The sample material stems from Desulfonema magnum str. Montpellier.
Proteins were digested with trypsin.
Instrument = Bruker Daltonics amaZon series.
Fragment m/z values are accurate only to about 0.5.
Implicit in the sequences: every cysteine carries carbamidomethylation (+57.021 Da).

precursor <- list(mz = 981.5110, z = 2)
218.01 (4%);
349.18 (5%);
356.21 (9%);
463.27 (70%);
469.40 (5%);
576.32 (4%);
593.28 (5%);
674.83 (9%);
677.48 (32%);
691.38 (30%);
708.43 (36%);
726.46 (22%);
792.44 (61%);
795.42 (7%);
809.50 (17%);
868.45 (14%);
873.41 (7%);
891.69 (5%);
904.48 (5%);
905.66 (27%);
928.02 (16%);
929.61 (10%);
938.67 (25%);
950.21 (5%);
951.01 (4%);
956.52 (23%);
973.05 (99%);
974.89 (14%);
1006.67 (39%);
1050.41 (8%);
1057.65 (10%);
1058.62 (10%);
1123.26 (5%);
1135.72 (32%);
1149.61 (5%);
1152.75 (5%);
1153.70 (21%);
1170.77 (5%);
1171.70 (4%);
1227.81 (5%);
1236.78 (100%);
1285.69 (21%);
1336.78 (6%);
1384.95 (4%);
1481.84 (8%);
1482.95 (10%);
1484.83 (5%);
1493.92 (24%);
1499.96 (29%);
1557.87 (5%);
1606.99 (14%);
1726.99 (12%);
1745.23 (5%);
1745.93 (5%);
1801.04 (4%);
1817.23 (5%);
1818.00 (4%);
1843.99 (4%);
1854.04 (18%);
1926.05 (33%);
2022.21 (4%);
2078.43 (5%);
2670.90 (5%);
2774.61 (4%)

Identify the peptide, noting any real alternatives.
LNQIGTVTETLDTINMAK
Estimated probability: 99%

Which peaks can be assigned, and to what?
349.18  y3
463.27  y4
576.32  y5
677.48  y6
792.44  y7
905.66  y8
1006.67  y9
1135.72  y10
1236.78  y11
1493.92  y14
1606.99  y15
868.45  y16 2+
356.21  b3
469.40  b4
726.46  b7
956.52  b9
1057.65  b10
1170.77  b11
1285.69  b12
1499.96  b14
708.43  b7-H2O
809.50  b8-H2O
938.67  b9-H2O
1152.75  b11-H2O
1153.70  b11-NH3
1481.84  b14-H2O
1482.95  b14-NH3
1726.99  b16-H2O
1171.70  b11 13C

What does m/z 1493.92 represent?
m/z 1493.92 is y14: the last 14 residues (GTVTETLDTINMAK), charge 1+.

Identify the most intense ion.
The peak at m/z 1236.78 comes from y11, that is, the last 11 residues (TETLDTINMAK), charge 1+.

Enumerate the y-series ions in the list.
y3, y4, y5, y6, y7, y8, y9, y10, y11, y14, y15 and y16.